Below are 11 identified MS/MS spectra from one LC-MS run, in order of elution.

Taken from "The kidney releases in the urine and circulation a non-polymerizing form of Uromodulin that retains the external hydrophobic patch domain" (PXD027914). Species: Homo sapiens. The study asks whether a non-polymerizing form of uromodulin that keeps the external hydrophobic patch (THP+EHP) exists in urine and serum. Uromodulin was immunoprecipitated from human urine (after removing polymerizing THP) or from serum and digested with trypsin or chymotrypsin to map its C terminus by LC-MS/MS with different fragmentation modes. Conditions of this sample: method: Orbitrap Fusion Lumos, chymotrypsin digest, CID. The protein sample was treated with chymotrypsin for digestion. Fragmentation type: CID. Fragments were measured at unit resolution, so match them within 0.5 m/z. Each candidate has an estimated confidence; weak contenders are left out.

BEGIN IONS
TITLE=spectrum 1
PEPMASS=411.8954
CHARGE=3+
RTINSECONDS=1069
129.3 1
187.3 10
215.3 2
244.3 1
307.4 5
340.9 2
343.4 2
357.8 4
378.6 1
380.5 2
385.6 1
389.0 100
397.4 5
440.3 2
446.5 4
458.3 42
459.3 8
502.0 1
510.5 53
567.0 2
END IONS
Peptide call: TIKDPANRRY
ID confidence: 90%
Intensity explained: 89% | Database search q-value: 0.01 | Species: Homo sapiens | Measured neutral mass: 1232.664 Da
Ion assignments:
389.0,y6++
446.5,y7++
510.5,y8++
215.3,b2
343.4,b3
458.3,b4
187.3,a2
459.3,b4 iso1

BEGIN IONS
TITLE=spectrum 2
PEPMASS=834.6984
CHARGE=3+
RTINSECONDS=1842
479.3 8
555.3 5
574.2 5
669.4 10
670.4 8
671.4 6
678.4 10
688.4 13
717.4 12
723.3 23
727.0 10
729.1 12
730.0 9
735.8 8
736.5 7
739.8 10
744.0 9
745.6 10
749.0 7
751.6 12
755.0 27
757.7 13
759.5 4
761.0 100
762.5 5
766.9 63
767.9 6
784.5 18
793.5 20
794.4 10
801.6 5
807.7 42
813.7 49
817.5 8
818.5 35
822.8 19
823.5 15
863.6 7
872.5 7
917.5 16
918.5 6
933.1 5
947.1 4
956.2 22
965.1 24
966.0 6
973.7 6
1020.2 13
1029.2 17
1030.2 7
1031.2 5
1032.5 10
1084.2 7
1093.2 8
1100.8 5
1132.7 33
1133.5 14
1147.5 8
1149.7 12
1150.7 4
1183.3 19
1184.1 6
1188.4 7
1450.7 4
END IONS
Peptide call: HTSTAM[Oxidation]AAQHGMDDDGTGQKQIW
ID confidence: 98%
Intensity explained: 37% | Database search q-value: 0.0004 | Species: Homo sapiens | Measured neutral mass: 2501.073 Da
Ion assignments:
759.5,y6
917.5,y8
1032.5,y9
1147.5,y10
1450.7,y13
1132.7,y21++
1183.3,y22++
555.3,b11++
678.4,b13++
735.8,b14++
793.5,b15++
872.5,b17++
965.1,b19++
1029.2,b20++
1093.2,b21++
729.1,b21+++
1149.7,b22++
766.9,b22+++
727.0,b14-H2O++
784.5,b15-H2O++
669.4,b13-H2O++ or y18+++
688.4,y12-H2O++ or a7
918.5,y8 iso1

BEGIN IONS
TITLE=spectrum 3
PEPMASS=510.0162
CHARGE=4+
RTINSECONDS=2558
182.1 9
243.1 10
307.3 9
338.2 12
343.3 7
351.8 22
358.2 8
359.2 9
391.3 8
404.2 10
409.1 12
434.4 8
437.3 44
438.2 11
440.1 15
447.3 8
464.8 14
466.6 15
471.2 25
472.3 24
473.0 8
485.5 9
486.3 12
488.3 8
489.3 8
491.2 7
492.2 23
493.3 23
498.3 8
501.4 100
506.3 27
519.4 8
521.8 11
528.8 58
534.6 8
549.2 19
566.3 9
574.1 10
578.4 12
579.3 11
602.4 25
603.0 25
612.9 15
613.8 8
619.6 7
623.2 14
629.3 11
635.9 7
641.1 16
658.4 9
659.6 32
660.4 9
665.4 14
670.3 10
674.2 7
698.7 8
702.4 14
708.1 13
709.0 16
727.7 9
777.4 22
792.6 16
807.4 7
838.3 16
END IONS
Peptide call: VGKVSAVDKDFGPNGEVRY
ID confidence: 99%
Intensity explained: 19% | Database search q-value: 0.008 | Species: Homo sapiens | Measured neutral mass: 2036.036 Da
Ion assignments:
182.1,y1
338.2,y2
437.3,y3
566.3,y4
623.2,y5
471.2,b5
574.1,b11++
602.4,b12++
708.1,b14++
549.2,y4-NH3
438.2,y3 iso1

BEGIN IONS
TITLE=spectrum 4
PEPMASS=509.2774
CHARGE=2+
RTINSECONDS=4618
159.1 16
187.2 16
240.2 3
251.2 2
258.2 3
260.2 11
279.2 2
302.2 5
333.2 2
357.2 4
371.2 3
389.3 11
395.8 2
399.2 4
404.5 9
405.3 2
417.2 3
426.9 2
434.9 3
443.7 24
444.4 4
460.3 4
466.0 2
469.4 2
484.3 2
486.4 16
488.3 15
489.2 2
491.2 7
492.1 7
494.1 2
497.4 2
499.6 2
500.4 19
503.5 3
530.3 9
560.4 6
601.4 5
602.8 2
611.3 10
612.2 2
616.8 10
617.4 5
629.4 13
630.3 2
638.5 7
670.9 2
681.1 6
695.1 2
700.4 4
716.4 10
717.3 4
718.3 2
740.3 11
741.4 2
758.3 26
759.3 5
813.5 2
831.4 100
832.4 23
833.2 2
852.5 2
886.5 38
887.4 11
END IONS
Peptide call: SVDDLVEKL
ID confidence: 99%
Intensity explained: 74% | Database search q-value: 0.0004 | Species: Homo sapiens | Measured neutral mass: 1016.540 Da
Ion assignments:
260.2,y2
389.3,y3
488.3,y4
716.4,y6
831.4,y7
187.2,b2
302.2,b3
417.2,b4
530.3,b5
629.4,b6
758.3,b7
886.5,b8
443.7,b8++
371.2,y3-H2O
813.5,y7-H2O
399.2,b4-H2O
611.3,b6-H2O
740.3,b7-H2O
159.1,a2
500.4,prec-H2O++
489.2,y4 iso1
612.2,b6-H2O iso1
630.3,b6 iso1
717.3,y6 iso1
741.4,b7-H2O iso1
759.3,b7 iso1
832.4,y7 iso1
887.4,b8 iso1

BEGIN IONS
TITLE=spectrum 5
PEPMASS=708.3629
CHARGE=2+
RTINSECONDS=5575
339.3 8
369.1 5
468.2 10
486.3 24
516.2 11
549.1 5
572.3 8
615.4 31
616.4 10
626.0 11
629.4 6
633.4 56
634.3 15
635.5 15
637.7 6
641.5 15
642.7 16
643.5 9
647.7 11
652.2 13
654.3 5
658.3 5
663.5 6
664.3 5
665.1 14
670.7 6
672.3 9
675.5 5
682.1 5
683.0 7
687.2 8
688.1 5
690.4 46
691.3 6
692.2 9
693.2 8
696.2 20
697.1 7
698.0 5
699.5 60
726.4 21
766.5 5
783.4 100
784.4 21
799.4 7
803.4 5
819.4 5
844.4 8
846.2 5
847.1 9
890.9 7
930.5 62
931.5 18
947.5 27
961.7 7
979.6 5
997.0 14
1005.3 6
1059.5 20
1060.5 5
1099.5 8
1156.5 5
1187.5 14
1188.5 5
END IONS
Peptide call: AVSVEFGPGPGTGQL
ID confidence: 99%
Intensity explained: 61% | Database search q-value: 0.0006 | Species: Homo sapiens | Measured neutral mass: 1414.711 Da
Ion assignments:
572.3,y6
629.4,y7
726.4,y8
783.4,y9
930.5,y10
1059.5,y11
486.3,b5
633.4,b6
690.4,b7
844.4,b9
1099.5,b12
1156.5,b13
339.3,b4-H2O
468.2,b5-H2O
615.4,b6-H2O
672.3,b7-H2O
699.5,prec-H2O++
616.4,b6-H2O iso1
634.3,b6 iso1
691.3,b7 iso1
784.4,y9 iso1
931.5,y10 iso1
1060.5,y11 iso1

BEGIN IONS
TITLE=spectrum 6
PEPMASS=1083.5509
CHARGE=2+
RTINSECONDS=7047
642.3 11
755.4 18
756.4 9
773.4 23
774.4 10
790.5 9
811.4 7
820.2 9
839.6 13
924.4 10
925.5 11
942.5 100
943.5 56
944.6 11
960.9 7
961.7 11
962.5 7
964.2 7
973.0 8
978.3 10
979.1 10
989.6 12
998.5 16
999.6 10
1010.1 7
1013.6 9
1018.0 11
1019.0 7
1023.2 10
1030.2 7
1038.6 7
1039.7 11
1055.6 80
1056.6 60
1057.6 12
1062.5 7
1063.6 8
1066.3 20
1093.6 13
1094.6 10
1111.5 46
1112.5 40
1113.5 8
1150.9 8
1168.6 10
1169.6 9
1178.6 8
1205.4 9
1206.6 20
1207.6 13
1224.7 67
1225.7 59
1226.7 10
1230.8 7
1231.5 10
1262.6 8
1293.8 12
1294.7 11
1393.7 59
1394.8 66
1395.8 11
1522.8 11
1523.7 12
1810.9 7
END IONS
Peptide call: GLSVSAEEPGAILPAEEQGAQL
ID confidence: 90%
Intensity explained: 65% | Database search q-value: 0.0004 | Species: Homo sapiens | Measured neutral mass: 2165.087 Da
Ion assignments:
774.4,y7
942.5,y9
1055.6,y10
1168.6,y11
1393.7,y14
1522.8,y15
773.4,b8
998.5,b11
1111.5,b12
1224.7,b13
924.4,y9-H2O
925.5,y9-NH3
1038.6,y10-NH3
755.4,b8-H2O
1093.6,b12-H2O
1206.6,b13-H2O
1293.8,a14
943.5,y9 iso1
999.6,b11 iso1
1056.6,y10 iso1
1094.6,b12-H2O iso1
1112.5,b12 iso1
1169.6,y11 iso1
1207.6,b13-H2O iso1
1225.7,b13 iso1
1523.7,y15 iso1

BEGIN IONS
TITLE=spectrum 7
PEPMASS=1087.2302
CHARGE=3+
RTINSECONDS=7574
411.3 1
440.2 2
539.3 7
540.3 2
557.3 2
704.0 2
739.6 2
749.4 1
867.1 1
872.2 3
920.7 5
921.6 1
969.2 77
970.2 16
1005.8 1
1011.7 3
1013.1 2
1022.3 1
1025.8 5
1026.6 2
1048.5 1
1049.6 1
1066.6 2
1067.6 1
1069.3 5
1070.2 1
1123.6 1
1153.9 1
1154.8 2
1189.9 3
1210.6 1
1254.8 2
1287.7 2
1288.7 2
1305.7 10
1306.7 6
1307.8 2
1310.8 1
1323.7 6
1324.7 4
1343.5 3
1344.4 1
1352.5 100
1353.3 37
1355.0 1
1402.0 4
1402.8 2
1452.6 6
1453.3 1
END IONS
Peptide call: DLQTVPVEALGSLPPPPAAPREPAIHSEGQW
ID confidence: 90%
Intensity explained: 71% | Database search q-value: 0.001 | Species: Homo sapiens | Measured neutral mass: 3258.669 Da
Ion assignments:
704.0,y12++
739.6,y13++
872.2,y16++
920.7,y17++
969.2,y18++
1025.8,y19++
1069.3,y20++
1189.9,y23++
1352.5,y26++
1402.0,y27++
1452.6,y28++
557.3,b5
1323.7,b13
440.2,b4-H2O
539.3,b5-H2O
1305.7,b13-H2O
540.3,b5-H2O iso1
1324.7,b13 iso1

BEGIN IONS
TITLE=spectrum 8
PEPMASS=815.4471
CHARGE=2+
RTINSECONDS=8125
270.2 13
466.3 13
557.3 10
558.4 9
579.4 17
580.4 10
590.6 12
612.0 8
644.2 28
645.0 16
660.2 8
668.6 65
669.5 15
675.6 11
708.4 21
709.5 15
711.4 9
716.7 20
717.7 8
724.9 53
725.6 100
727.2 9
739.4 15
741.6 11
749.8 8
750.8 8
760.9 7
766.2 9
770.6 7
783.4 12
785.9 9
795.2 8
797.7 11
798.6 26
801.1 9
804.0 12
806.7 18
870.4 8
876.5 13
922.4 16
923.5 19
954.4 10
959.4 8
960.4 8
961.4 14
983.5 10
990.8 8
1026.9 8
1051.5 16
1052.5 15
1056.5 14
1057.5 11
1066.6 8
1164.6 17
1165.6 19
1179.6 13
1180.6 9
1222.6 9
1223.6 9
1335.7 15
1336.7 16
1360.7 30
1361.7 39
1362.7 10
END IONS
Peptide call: GLVPVLENSQGQLIY
ID confidence: 90%
Intensity explained: 20% | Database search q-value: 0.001 | Species: Homo sapiens | Measured neutral mass: 1628.880 Da
Ion assignments:
922.4,y8
1051.5,y9
1164.6,y10
1360.7,y12
270.2,b3
466.3,b5
579.4,b6
708.4,b7
1222.6,b12
1335.7,b13
1066.6,a11
806.7,prec-H2O++
1223.6,b12 iso1

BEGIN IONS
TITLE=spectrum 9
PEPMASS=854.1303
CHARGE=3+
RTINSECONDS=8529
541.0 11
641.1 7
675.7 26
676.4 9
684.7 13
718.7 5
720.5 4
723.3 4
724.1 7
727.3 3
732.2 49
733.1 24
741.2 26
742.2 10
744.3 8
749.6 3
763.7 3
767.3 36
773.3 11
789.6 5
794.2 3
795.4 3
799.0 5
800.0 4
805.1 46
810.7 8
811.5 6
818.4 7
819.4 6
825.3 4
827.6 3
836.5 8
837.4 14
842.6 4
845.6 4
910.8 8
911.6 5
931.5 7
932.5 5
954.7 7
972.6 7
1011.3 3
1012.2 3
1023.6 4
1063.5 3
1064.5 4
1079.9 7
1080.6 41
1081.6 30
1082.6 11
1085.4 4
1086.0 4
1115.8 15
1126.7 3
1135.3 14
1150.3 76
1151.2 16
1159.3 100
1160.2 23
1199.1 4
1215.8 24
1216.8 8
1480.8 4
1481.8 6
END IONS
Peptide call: RGIEILNQVQESLPELSNHASIL
ID confidence: 90%
Intensity explained: 27% | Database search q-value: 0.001 | Species: Homo sapiens | Measured neutral mass: 2559.369 Da
Ion assignments:
741.2,y7
1080.6,y10
1023.6,b9
684.7,b12++
1480.8,b13
723.3,y7-H2O
837.4,y8-NH3
675.7,b12-H2O++ or b12-NH3++
732.2,b13-H2O++ or b13-NH3++
810.7,b22+++ or y15-NH3++
742.2,y7 iso1
1081.6,y10 iso1

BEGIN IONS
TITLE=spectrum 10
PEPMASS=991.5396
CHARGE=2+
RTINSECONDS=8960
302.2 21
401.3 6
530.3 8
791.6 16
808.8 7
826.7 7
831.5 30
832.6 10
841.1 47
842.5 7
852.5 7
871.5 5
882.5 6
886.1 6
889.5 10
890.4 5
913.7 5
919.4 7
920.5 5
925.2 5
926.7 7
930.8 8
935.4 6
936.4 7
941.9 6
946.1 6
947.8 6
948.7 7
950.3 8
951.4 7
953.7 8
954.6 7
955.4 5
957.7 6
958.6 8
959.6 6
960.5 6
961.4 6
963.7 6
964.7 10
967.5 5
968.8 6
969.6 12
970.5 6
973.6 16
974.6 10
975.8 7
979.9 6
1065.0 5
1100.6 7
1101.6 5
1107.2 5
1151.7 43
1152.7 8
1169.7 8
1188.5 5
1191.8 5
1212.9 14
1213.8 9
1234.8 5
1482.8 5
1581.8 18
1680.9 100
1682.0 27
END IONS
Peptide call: VNLPEESLLRPAYVVPW
ID confidence: 99%
Intensity explained: 54% | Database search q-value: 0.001 | Species: Homo sapiens | Measured neutral mass: 1981.065 Da
Ion assignments:
302.2,y2
401.3,y3
831.5,y7
1100.6,y9
882.5,b8
1151.7,b10
1482.8,b13
1581.8,b14
791.6,b14++
1680.9,b15
841.1,b15++
889.5,b16++
969.6,y8-H2O
967.5,a9
832.6,y7 iso1
1101.6,y9 iso1
1152.7,b10 iso1
1682.0,b15 iso1

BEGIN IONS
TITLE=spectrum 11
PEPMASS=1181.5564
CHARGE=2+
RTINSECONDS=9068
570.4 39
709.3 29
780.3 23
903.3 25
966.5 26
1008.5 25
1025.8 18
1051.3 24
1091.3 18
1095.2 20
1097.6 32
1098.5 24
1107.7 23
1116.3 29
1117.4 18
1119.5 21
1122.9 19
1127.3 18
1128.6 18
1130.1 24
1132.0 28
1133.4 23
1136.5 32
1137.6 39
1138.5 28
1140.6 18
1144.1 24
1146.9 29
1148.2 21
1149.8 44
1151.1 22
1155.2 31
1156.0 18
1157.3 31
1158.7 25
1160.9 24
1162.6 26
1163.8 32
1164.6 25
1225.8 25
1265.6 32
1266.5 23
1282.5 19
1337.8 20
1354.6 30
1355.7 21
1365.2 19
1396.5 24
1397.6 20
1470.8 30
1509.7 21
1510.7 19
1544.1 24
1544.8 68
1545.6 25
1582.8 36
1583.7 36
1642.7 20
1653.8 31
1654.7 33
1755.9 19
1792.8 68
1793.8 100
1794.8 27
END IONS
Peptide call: VIEEVPGELMQEDLATDDVM[Oxidation]L
ID confidence: 90%
Intensity explained: 39% | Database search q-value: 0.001 | Measured neutral mass: 2361.098 Da
Ion assignments:
709.3,y6
780.3,y7
1008.5,y9
1137.6,y10
1265.6,y11
1396.5,y12
1509.7,y13
1792.8,y16
570.4,b5
966.5,b9
1097.6,b10
1225.8,b11
1354.6,b12
1582.8,b14
1653.8,b15
1119.5,y10-H2O
1098.5,b10 iso1
1138.5,y10 iso1
1266.5,y11 iso1
1355.7,b12 iso1
1397.6,y12 iso1
1510.7,y13 iso1
1583.7,b14 iso1
1654.7,b15 iso1